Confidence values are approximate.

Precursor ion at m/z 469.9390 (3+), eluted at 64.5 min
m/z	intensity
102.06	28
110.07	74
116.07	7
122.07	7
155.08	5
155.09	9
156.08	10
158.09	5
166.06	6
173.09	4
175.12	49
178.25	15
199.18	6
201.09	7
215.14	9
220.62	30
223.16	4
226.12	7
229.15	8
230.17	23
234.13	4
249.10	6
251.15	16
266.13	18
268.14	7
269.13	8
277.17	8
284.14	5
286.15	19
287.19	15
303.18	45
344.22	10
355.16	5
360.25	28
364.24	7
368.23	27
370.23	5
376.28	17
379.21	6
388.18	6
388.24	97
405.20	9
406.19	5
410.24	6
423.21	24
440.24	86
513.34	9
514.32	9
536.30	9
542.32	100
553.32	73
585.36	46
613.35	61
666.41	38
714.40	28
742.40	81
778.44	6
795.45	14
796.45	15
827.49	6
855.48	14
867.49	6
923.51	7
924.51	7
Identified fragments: 175.12 (y1), 303.18 (y2), 440.24 (y3), 220.62 (y3++), 553.32 (y4), 277.17 (y4++), 666.41 (y5), 795.45 (y6), 923.51 (y8), 287.19 (b1), 388.24 (b2), 542.32 (b4), 613.35 (b5), 742.40 (b6), 855.48 (b7), 158.09 (y1-NH3), 286.15 (y2-NH3), 423.21 (y3-NH3), 536.30 (y4-NH3), 370.23 (b2-H2O), 360.25 (a2), 514.32 (a4), 585.36 (a5), 714.40 (a6), 827.49 (a7), 155.08 (internal PG), 173.09 (internal AE-CO), 201.09 (internal AE), 223.16 (internal LH-CO), 226.12 (internal PGA), 251.15 (internal LH), 266.13 (internal HQ), 355.16 (internal PGAE), 364.24 (internal LLH), 379.21 (internal LHQ), 102.06 (immonium E), 110.07 (immonium H), 230.17 (whole tag), 924.51 (y8 M+1)
ID: [+229.1629]-GTPGAELLHQR - very high
Calculated monoisotopic mass: 1406.7833 Da | Precursor mass error: +8.4 ppm | Explained intensity: 83% | Bond coverage: 10 of 10 | Precursor neutral mass: 1406.795 Da | Order not fixed by the main ion series: none

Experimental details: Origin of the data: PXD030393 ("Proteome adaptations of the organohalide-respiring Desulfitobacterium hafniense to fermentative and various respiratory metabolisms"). The biological source of the sample is Desulfitobacterium hafniense DCB-2. Sample conditions: strain: DCB-2; material: cells; extract: OFF-Gel peptide fraction; fraction: 10. Protein cleavage by trypsin. MS/MS on Orbitrap Fusion Lumos, fragmentation by HCD.